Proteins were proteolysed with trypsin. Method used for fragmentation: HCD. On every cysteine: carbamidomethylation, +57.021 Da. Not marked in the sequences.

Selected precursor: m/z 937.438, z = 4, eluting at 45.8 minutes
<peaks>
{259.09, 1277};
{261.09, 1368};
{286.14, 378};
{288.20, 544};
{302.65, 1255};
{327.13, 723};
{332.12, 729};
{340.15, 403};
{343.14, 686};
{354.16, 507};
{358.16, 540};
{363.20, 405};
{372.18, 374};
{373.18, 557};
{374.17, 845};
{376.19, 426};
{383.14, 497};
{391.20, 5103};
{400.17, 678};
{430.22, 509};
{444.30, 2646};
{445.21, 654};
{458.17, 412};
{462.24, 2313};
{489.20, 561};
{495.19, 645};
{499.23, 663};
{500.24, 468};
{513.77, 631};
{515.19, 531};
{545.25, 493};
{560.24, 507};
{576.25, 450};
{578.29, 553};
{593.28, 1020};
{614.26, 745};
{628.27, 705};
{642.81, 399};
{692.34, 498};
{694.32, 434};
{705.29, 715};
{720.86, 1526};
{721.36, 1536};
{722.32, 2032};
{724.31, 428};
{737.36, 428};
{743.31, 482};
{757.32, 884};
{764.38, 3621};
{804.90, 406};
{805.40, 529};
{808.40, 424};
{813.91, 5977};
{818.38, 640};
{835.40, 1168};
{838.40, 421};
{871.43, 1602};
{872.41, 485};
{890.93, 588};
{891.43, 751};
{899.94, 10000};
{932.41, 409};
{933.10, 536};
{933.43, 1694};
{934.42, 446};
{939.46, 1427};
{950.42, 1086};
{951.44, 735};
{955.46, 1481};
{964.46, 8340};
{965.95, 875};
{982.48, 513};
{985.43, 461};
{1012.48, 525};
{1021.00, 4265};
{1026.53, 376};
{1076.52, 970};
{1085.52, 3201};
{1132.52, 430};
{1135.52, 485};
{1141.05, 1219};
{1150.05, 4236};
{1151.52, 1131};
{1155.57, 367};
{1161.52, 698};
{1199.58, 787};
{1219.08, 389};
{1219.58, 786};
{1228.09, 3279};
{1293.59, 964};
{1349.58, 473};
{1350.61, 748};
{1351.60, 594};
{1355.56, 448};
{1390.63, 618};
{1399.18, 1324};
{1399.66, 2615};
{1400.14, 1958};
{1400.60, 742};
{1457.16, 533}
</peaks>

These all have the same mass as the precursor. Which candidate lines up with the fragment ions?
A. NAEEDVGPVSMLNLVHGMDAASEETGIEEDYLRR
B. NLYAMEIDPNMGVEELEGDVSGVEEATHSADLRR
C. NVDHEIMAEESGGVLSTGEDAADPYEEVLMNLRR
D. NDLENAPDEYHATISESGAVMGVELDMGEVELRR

B

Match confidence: confident
Assigned peaks: 259.09 -> int(EE); 261.09 -> int(ME); 286.14 -> int(GVE); 327.13 -> int(DPN); 340.15 -> int(EID-H2O); 343.14 -> int(PNM); 354.16 -> int(EEL-H2O); 358.16 -> int(EID); 363.20 -> a3; 372.18 -> int(EEL); 373.18 -> b3-H2O; 374.17 -> b3-NH3; 391.20 -> b3; 400.17 -> int(PNMG); 444.30 -> y3; 445.21 -> b4-NH3; 458.17 -> int(DPNM); 462.24 -> b4; 489.20 -> int(MEID); 495.19 -> int(YAME); 499.23 -> int(PNMGV); 513.77 -> y9²⁺; 576.25 -> b5-NH3; 578.29 -> y10²⁺; 593.28 -> b5; 628.27 -> int(PNMGVE); 642.81 -> y11²⁺; 692.34 -> y12²⁺; 694.32 -> a6; 705.29 -> b6-NH3; 720.86 -> y13²⁺; 721.36 -> y13²⁺ 13C; 722.32 -> b6; 764.38 -> y14²⁺; 804.90 -> y15-H2O²⁺; 805.40 -> y15-NH3²⁺; 813.91 -> y15²⁺; 818.38 -> b7-NH3; 835.40 -> b7; 871.43 -> y16²⁺; 890.93 -> y17-H2O²⁺; 891.43 -> y17-NH3²⁺; 899.94 -> y17²⁺; 932.41 -> b8-H2O; 933.10 -> y26³⁺; 933.43 -> y26³⁺ 13C; 950.42 -> b8; 955.46 -> y18-H2O²⁺; 964.46 -> y18²⁺; 1012.48 -> y19-NH3²⁺; 1021.00 -> y19²⁺; 1026.53 -> y9; 1076.52 -> y20-H2O²⁺; 1085.52 -> y20²⁺; 1141.05 -> y21-H2O²⁺; 1150.05 -> y21²⁺; 1155.57 -> y10; 1161.52 -> b10; 1199.58 -> y22²⁺; 1219.08 -> y23-H2O²⁺; 1219.58 -> y23-NH3²⁺; 1228.09 -> y23²⁺; 1293.59 -> y24²⁺; 1349.58 -> b12; 1350.61 -> y25²⁺; 1390.63 -> y26-NH3²⁺; 1399.18 -> y26²⁺